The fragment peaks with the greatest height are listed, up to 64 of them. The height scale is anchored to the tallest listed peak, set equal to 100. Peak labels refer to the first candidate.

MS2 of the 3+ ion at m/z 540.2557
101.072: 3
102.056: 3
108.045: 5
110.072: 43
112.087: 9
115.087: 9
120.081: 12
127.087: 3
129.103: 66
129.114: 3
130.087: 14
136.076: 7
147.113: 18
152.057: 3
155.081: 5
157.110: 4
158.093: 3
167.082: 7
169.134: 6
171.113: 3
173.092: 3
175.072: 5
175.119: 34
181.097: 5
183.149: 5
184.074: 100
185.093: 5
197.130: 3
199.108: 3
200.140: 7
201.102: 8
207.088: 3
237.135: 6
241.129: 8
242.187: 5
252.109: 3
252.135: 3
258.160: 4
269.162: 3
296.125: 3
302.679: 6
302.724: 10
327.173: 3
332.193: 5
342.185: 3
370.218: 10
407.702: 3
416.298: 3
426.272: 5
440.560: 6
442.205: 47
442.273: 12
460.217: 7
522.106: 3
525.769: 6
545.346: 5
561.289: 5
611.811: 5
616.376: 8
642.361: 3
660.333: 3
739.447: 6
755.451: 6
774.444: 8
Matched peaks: 102.056 immonium E | 112.087 immonium R-17 | 129.114 immonium R | 157.110 y1-18 | 158.093 y1-17 | 175.119 y1 | 184.074 b3^2 | 200.140 b2 | 269.162 b3-98 | 416.298 y3 | 545.346 y4 | 616.376 y5 | 774.444 y7
Suggested sequence: AKS(+79.97)ETTM(+15.99)SAAELKR, weak / AKSET(+79.97)TM(+15.99)SAAELKR, very weak / AKSETT(+79.97)M(+15.99)SAAELKR, very weak
Same sequence; the site is what is uncertain.
Protein: U4/U6 snRNA-associated-splicing factor PRP24 (NCU09048, Q7S1V1) | Position in protein: 609-622 | Taxon: Neurospora crassa

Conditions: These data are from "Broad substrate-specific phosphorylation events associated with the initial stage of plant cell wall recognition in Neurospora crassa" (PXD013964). Sample: Neurospora crassa. Conditions of this sample: strain: FGSC 2489; genotype: wild type; medium: Vogel's salts, pre-grown on 2% sucrose; treatment: cellobiose; dose: 0.5%; time: 2 minute; extract: IMAC phosphopeptide enrichment. Protease used: trypsin. Acquired on Q Exactive.